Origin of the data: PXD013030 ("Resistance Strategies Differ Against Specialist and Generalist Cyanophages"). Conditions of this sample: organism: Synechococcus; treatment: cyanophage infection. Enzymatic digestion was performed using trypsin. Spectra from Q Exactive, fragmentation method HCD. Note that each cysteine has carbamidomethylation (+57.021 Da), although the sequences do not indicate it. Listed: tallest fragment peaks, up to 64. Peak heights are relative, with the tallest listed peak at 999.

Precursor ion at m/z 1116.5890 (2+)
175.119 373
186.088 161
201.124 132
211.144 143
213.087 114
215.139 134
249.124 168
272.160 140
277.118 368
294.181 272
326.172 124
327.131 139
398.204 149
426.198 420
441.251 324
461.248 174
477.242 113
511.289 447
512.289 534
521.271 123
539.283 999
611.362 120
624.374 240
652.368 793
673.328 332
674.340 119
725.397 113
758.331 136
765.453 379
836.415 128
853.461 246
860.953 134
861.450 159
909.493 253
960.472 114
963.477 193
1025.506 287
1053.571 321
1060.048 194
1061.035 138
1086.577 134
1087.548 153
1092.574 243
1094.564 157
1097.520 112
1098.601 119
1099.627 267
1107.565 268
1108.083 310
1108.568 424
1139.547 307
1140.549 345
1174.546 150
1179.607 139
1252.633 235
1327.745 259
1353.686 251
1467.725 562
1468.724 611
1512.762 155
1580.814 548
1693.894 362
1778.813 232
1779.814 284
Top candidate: LPDGGVIINTLNGDQNVAFFK (high, 99%)
Formula: C101H158N26O31 | Calculated monoisotopic mass: 2231.1586 Da | Bonds covered: 16 of 20 | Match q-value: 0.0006 | Precursor neutral mass: 2231.163 Da
Peak labels:
* 539.283 = b6
* 652.368 = b7
* 1468.724 = y13 iso1
* 1467.725 = y13
* 1580.814 = y14
* 512.289 = y4
* 511.289 = a6
* 426.198 = internal-PDGGV
* 765.453 = b8
* 1693.894 = y15
* 1140.549 = y10 iso1
* 441.251 = y3
* 1108.083 = p-NH3^2+
* 1139.547 = y10
* 1025.506 = y9
* 294.181 = y2
* 1353.686 = y12
* 853.461 = y7
* 624.374 = a7
* 1252.633 = y11
* 1060.048 = y20^2+
* 211.144 = b2
* 327.131 = internal-PDGG
* 215.139 = internal-TL
* 326.172 = b3
* 521.271 = b6-H2O
* 611.362 = y5
* 213.087 = internal-PD
* 725.397 = y6